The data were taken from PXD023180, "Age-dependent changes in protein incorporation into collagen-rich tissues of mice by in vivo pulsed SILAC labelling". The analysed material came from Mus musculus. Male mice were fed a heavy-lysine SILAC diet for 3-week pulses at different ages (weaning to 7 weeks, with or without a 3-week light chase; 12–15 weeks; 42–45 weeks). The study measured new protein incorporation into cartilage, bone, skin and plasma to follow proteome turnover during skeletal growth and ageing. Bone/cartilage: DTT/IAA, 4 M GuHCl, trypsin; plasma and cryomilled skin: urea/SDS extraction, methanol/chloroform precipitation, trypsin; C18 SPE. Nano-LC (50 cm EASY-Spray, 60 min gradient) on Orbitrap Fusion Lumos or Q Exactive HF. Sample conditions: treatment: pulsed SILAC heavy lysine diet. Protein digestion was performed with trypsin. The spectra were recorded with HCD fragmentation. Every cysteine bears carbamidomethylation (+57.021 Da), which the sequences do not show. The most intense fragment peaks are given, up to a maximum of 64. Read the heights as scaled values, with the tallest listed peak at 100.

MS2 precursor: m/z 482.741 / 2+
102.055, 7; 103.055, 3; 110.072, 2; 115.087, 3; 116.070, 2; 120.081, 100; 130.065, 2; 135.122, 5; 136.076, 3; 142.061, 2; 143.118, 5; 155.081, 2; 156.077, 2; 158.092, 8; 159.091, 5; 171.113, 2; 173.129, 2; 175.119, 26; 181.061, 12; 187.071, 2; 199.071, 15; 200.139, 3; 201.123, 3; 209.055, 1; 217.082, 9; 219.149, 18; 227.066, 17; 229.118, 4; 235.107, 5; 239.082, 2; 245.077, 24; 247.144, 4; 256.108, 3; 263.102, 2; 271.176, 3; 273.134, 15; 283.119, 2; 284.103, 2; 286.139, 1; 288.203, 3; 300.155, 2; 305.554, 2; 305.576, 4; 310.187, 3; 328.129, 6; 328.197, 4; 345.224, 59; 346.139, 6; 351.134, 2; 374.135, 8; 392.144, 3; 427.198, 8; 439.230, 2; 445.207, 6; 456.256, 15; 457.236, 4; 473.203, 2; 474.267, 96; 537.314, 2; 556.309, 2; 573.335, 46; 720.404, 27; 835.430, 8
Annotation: y1 +R (175.119) | y3 +AV (345.224) | y4 +E (474.267) | y5 +V (573.335) | y6 +F (720.404) | y7 +D (835.430) | b2 +ED (245.077) | b3 +F (392.144) | y1-NH3 (158.092) | y3-NH3 (328.197) | y4-H2O (456.256) | y4-NH3 (457.236) | y5-NH3 (556.309) | b2-H2O (227.066) | b3-H2O (374.135) | b4-H2O (473.203) | a1 (102.055) | a2 (217.082) | int(AV-CO) (143.118) | int(AV) (171.113) | int(VE-CO) (201.123) | int(FV-CO) (219.149) | int(VE) (229.118) | int(DF-CO) (235.107) | int(FV) (247.144) | int(DF) (263.102) | int(VEA) (300.155) | Imm-F (120.081)
Putative peptide: EDFVEAVR
Est. probability: 0.99
Close rivals: n/a
Mods: none; Elemental formula: C42H65N11O15; Calculated mass: 963.4662 Da; Intensity explained: 79%; Bonds covered: 6 of 7; Source protein: Ankyrin repeat and BTB/POZ domain-containing protein 1 (Abtb1, Q99LJ2); Organism: Mus musculus; Observed mass: 963.467 Da